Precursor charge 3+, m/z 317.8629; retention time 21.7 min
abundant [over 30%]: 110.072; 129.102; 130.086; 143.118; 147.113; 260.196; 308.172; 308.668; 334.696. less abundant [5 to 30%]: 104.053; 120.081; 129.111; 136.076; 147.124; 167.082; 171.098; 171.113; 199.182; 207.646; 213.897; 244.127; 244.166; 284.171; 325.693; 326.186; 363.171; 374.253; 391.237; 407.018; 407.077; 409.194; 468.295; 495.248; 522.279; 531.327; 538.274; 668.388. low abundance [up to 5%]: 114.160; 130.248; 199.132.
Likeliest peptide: GIIHRDLK, probability 75%; alternatively GILHRDIK, probability 20%
These differ only by I and L, which have the same mass.
Fragment matches (best match):
ion	m/z
imm H	110.07
y1-H2O	129.10
y1-NH3	130.09
a2	143.12
y1	147.11
b2	171.11
y2	260.20
y5-H2O^2	325.69
y5-NH3^2	326.19
y5^2	334.70
y6^2	391.24
internal-HRD	409.19
internal-IHRD	522.28
y4	531.33
y5	668.39

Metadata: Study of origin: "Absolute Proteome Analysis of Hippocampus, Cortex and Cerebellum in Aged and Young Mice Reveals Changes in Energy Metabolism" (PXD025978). The sample was taken from Mus musculus. Sample details: strain: C57BL/10J; extract: SDS lysate, MED FASP LysC and trypsin digest. The proteins underwent trypsin digestion. The spectra come from Q Exactive HF, and fragmentation was by HCD.